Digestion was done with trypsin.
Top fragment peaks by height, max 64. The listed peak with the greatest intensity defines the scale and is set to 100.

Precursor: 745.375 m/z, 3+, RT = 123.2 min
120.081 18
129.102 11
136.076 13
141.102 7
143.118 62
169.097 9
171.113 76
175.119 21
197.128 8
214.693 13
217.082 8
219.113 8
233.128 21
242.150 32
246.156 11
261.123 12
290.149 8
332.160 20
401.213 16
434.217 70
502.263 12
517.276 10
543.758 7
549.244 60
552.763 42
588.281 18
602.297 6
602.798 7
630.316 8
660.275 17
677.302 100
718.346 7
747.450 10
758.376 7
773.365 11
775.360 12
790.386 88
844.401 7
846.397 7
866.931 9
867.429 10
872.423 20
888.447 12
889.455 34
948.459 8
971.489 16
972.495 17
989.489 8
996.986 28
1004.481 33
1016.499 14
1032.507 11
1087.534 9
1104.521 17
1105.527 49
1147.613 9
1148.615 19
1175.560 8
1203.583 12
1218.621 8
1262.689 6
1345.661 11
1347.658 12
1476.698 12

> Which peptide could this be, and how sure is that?
AVAPYAGKEEMTDVLDVQAAR
Conf.: 99%

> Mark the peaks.
171.113 = b2, 143.118 = a2, 242.150 = b3, 996.986 = y18(2+), 175.119 = y1, 332.160 = internal APY, 1016.499 = b10, 136.076 = Y immonium, 502.263 = b5, 1347.658 = y12, 1476.698 = y13, 1032.507 = y19(2+), 246.156 = y2, 517.276 = internal PYAGK, 867.429 = y16(2+)+i, 866.931 = y16(2+), 630.316 = b7, 1218.621 = y11, 948.459 = y17(2+)

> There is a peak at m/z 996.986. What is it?
The signal at m/z 996.986 corresponds to y18(2+), namely the last 18 residues (PYAGKEEMTDVLDVQAAR), charge 2+.

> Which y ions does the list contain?
y1, y2, y11, y12, y13, y16, y17, y18 and y19.

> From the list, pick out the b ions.
b2, b3, b5, b7 and b10.

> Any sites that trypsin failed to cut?
After K8; 1 in total.